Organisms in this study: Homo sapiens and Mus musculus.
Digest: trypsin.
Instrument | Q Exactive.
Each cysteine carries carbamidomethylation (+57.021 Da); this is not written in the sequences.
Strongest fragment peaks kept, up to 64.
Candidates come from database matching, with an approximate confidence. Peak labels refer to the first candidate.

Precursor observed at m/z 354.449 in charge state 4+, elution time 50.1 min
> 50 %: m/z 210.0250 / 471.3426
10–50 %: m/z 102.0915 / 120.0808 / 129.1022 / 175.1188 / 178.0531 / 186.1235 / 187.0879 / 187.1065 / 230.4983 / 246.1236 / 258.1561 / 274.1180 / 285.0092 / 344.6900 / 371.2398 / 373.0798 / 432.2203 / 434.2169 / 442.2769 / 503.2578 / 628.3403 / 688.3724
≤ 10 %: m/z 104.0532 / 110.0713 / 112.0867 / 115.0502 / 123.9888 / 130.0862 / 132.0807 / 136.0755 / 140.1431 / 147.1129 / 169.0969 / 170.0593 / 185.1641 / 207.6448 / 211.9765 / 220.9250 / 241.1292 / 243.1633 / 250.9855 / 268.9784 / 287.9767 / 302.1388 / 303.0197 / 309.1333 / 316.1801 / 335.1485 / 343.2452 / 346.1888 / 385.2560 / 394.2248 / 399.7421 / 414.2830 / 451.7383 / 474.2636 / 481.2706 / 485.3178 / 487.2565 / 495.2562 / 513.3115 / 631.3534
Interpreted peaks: 503.2578 -> y5 | 442.2769 -> b4 | 344.6900 -> y7++ | 175.1188 -> y1 | 432.2203 -> y4 | 186.1235 -> b3++ | 371.2398 -> b3 | 258.1561 -> b2 | 688.3724 -> y7 | 628.3403 -> b6 | 394.2248 -> y8++ | 451.7383 -> y9++ | 241.1292 -> b2-NH3 | 513.3115 -> b5 | 414.2830 -> a4 | 487.2565 -> y10++ | 316.1801 -> y6++ | 343.2452 -> a3 | 485.3178 -> a5 | 631.3534 -> y6 | 112.0867 -> Imm-R-NH3
Ranking:
- TRLAADVGKAGAER (prob. 0.99)
PTMs: none; Formula: C58H103N21O20; Theoretical neutral mass: 1413.7688 Da; Intensity explained: 26%; Backbone bonds with an ion: 10 of 13; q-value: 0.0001; Order not fixed by the main ion series: T1-R2, G11-E13